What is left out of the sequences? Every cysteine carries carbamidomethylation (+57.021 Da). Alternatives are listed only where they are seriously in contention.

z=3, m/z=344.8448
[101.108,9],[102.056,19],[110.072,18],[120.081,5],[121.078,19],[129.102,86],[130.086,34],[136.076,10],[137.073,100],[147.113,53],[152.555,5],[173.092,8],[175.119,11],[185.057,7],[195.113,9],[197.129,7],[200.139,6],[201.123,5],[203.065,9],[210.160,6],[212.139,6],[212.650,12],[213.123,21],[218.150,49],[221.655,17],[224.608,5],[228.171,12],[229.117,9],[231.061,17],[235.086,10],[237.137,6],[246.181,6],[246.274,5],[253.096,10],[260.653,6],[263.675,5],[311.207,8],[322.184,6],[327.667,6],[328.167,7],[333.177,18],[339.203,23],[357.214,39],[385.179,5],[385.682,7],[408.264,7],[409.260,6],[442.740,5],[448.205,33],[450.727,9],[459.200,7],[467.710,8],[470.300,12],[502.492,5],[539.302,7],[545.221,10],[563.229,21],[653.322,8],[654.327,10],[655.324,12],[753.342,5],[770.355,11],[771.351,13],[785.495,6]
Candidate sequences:
- KVEIDDDAK, probability 99%
PTMs: none | Chemical formula: C43H73N11O18 | Theoretical neutral mass: 1031.5135 Da | Precursor mass error: -0.9 ppm | Share of listed intensity explained: 47% | Bonds covered: 7 of 8 | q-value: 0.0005 | Observed mass: 1031.513 Da
Fragment assignments:
- 101.108: a1
- 102.056: Imm-E
- 129.102: y1-H2O
- 130.086: y1-NH3
- 147.113: y1
- 200.139: y2-H2O
- 201.123: y2-NH3
- 210.160: b2-H2O
- 218.150: y2
- 224.608: y4²⁺
- 228.171: b2
- 333.177: y3
- 339.203: b3-H2O
- 357.214: b3
- 448.205: y4
- 470.300: b4
- 545.221: y5-H2O
- 563.229: y5

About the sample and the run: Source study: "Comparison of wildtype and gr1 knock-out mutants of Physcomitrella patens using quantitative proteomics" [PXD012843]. The sample was taken from Physcomitrium patens. Sample conditions: material: protonema; treatment: high light; time: 1 h; mixed genotypes: wild type background (plastid roGFP2 sensor line) and gr1 knockout. Digestion of the proteins employed trypsin. The instrument was Q Exactive, and the fragmentation method was HCD.